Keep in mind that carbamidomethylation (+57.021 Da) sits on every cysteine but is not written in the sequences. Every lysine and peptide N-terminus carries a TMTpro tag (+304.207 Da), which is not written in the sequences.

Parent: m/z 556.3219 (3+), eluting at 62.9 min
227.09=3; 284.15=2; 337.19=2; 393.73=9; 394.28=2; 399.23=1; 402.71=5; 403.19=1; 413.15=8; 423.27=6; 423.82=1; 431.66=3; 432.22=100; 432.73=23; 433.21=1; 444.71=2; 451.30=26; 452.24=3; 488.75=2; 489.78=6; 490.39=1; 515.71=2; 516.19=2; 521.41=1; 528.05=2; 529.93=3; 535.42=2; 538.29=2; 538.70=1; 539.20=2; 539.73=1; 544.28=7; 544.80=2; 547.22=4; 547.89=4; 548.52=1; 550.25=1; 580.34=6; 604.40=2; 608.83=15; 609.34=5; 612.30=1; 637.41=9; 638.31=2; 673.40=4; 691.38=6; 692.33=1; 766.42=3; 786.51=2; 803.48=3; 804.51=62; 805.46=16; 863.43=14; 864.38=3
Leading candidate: GLESLPEGEK, high, 99%
PTMs: only the fixed ones
Molecular formula: C61[13C]14H125N13[15N]4O24
Monoisotopic mass: 1665.9434 Da
Error: +0.3 ppm
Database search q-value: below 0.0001
Species: Streptomyces formicae
Precursor neutral mass: 1665.944 Da
Residues the ladder does not order: G1-S4
Fragment ions:
227.09=3 ?; 284.15=2 ?; 337.19=2 ?; 393.73=9 b5-H2O^2+; 394.28=2 ?; 399.23=1 ?; 402.71=5 b5^2+; 403.19=1 ?; 413.15=8 ?; 423.27=6 y5-H2O^2+; 423.82=1 ?; 431.66=3 ?; 432.22=100 y5^2+; 432.73=23 ?; 433.21=1 ?; 444.71=2 ?; 451.30=26 y1; 452.24=3 y1 iso1; 488.75=2 y6^2+; 489.78=6 ?; 490.39=1 ?; 515.71=2 b7^2+; 516.19=2 ?; 521.41=1 ?; 528.05=2 ?; 529.93=3 ?; 535.42=2 ?; 538.29=2 ?; 538.70=1 ?; 539.20=2 ?; 539.73=1 ?; 544.28=7 b8^2+; 544.80=2 ?; 547.22=4 ?; 547.89=4 ?; 548.52=1 ?; 550.25=1 ?; 580.34=6 y2; 604.40=2 ?; 608.83=15 b9^2+; 609.34=5 ?; 612.30=1 ?; 637.41=9 y3; 638.31=2 y3 iso1; 673.40=4 b4-H2O; 691.38=6 b4; 692.33=1 b4 iso1; 766.42=3 y4; 786.51=2 ?; 803.48=3 ?; 804.51=62 b5; 805.46=16 b5 iso1; 863.43=14 y5; 864.38=3 y5 iso1

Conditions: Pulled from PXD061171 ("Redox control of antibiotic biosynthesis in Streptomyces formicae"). The origin of the sample is Streptomyces formicae. Sample details: material: whole-cell biomass; medium: SFM agar; time: 5 days growth. The protease here was trypsin. MS instrument: Orbitrap Eclipse | fragmentation: CID. Expect fragment mass errors of up to 0.5 m/z.